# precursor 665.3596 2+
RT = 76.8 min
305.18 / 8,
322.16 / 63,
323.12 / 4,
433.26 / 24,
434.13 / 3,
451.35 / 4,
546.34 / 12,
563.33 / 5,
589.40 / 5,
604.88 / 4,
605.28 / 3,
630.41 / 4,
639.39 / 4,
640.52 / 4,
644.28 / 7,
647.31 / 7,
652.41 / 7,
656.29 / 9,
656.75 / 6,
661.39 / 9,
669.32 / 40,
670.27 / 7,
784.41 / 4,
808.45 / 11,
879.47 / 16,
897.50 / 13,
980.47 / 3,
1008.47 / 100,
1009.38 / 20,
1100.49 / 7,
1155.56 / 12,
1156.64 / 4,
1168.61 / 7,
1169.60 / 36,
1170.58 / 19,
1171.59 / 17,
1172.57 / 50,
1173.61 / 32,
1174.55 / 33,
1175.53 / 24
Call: (+304.21)-QLDFAEFR, 99%
Elemental formula: C55[13C]7H93N13[15N]2O17; Theoretical neutral mass: 1328.7049 Da; Matched intensity: 58%; Protein match: Serine hydroxymethyltransferase (glyA, A0A291QG22); Location: 180-187; Organism: Streptomyces formicae; Residues the ladder does not order: none
Fragment assignments:
305.18 / 8 [y2-NH3],
322.16 / 63 [y2],
323.12 / 4 [?],
433.26 / 24 [b1],
434.13 / 3 [?],
451.35 / 4 [y3],
546.34 / 12 [b2],
563.33 / 5 [?],
589.40 / 5 [?],
604.88 / 4 [?],
605.28 / 3 [?],
630.41 / 4 [?],
639.39 / 4 [?],
640.52 / 4 [?],
644.28 / 7 [b3-NH3],
647.31 / 7 [?],
652.41 / 7 [y5-NH3],
656.29 / 9 [precursor-H2O^2],
656.75 / 6 [?],
661.39 / 9 [b3],
669.32 / 40 [y5],
670.27 / 7 [y5 13C],
784.41 / 4 [y6],
808.45 / 11 [b4],
879.47 / 16 [b5],
897.50 / 13 [y7],
980.47 / 3 [a6],
1008.47 / 100 [b6],
1009.38 / 20 [b6 13C],
1100.49 / 7 [?],
1155.56 / 12 [b7],
1156.64 / 4 [b7 13C],
1168.61 / 7 [?],
1169.60 / 36 [?],
1170.58 / 19 [?],
1171.59 / 17 [?],
1172.57 / 50 [?],
1173.61 / 32 [?],
1174.55 / 33 [?],
1175.53 / 24 [?]

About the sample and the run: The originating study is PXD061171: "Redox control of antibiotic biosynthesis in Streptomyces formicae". This one is from Streptomyces formicae. Sample conditions: material: whole-cell biomass; medium: SFM agar; time: 5 days growth. Proteins were proteolysed with trypsin. Run on Orbitrap Eclipse, fragmented with CID. MS2 resolution: low (0.5 m/z tolerance).